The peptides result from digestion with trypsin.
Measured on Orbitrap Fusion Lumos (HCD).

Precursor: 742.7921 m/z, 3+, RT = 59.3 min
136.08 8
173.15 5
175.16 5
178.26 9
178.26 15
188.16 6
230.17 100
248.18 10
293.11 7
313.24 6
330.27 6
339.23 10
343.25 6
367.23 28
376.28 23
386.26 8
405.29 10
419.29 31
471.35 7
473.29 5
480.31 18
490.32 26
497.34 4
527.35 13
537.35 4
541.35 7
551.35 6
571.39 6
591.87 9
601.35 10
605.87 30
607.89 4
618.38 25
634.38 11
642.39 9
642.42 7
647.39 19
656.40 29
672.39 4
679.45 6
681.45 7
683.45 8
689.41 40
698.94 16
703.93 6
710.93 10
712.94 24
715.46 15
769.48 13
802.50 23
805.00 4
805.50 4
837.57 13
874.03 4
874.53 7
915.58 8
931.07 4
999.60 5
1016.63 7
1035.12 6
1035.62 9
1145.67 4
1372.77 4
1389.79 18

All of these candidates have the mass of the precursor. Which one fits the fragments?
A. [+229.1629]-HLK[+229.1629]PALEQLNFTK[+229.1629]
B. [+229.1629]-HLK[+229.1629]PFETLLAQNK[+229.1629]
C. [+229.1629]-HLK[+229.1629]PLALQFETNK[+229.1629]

B fits best.

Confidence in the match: high
Matched peaks: 376.28 y1, 490.32 y2, 618.38 y3, 689.41 y4, 802.50 y5, 915.58 y6, 1016.63 y7, 1145.67 y8, 1389.79 y10, 874.03 y11²⁺, 367.23 b1, 480.31 b2, 837.57 b3, 419.29 b3²⁺, 541.35 b5²⁺, 605.87 b6²⁺, 656.40 b7²⁺, 712.94 b8²⁺, 769.48 b9²⁺, 805.00 b10²⁺, 473.29 y2-NH3, 601.35 y3-NH3, 672.39 y4-NH3, 999.60 y7-NH3, 1372.77 y10-NH3, 647.39 b7-H2O²⁺, 703.93 b8-H2O²⁺, 339.23 a1, 471.35 internal LK[+229.1629], 230.17 tag ion, 805.50 b10²⁺ M+1, 874.53 y11²⁺ M+1